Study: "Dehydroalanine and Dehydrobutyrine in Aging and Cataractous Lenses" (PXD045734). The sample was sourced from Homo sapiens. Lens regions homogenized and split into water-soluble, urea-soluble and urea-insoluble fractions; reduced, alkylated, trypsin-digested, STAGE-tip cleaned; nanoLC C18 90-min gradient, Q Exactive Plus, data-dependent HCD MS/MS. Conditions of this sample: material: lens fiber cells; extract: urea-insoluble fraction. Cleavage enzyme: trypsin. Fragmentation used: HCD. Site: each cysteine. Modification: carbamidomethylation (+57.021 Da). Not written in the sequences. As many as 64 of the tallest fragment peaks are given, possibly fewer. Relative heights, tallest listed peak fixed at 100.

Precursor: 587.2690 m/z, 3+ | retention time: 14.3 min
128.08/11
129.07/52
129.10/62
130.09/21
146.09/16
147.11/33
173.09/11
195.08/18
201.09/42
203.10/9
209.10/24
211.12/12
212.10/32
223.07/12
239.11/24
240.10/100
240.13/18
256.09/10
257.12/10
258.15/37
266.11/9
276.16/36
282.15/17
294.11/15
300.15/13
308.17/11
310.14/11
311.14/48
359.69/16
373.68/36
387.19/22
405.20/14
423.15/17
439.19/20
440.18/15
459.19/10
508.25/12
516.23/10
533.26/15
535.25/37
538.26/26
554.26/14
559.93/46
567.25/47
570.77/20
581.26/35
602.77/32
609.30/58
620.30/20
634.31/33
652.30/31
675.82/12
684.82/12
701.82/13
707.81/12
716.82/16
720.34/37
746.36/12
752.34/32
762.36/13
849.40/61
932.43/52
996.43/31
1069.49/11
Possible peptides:
#1 QQAEVAHM(+15.99)SQTQEEK, 99%
PTMs: oxidation on M8; Molecular formula: C70H114N22O29S; Theoretical neutral mass: 1758.7843 Da; Mass error: +0.5 ppm; Matched intensity: 78%; Bond coverage: 13 of 14; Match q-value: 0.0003; Protein: Phakinin (BFSP2, Q13515); Protein positions: 298-312; Order not shown by the fragments: none
Marked peaks:
128.08/11 ?
129.07/52 ?
129.10/62 y1-H2O
130.09/21 y1-NH3
146.09/16 ?
147.11/33 y1
173.09/11 internal AE-CO
195.08/18 ?
201.09/42 internal AE
203.10/9 y3^2+
209.10/24 internal AH
211.12/12 ?
212.10/32 ?
223.07/12 ?
239.11/24 b2-H2O
240.10/100 b2-NH3
240.13/18 ?
256.09/10 ?
257.12/10 b2
258.15/37 y2-H2O
266.11/9 ?
276.16/36 y2
282.15/17 internal AEV-H2O
294.11/15 ?
300.15/13 internal AEV
308.17/11 internal VAH
310.14/11 ?
311.14/48 b3-NH3
359.69/16 ?
373.68/36 b7-H2O^2+
387.19/22 y3-H2O
405.20/14 y3
423.15/17 ?
439.19/20 b4-H2O
440.18/15 b4-NH3
459.19/10 ?
508.25/12 ?
516.23/10 y4-NH3
533.26/15 y4
535.25/37 y9-CH4SO^2+
538.26/26 b5-H2O
554.26/14 ?
559.93/46 ?
567.25/47 y9^2+
570.77/20 y10-CH4SO^2+
581.26/35 parent-H2O^3+
602.77/32 y10^2+
609.30/58 b6-H2O
620.30/20 y11-CH4SO^2+
634.31/33 y5
652.30/31 y11^2+
675.82/12 ?
684.82/12 y12-CH4SO^2+
701.82/13 ?
707.81/12 y12-H2O^2+
716.82/16 y12^2+
720.34/37 y13-CH4SO^2+
746.36/12 b7-H2O
752.34/32 y13^2+
762.36/13 y6
849.40/61 y7
932.43/52 y8-CH4SO
996.43/31 y8
1069.49/11 y9-CH4SO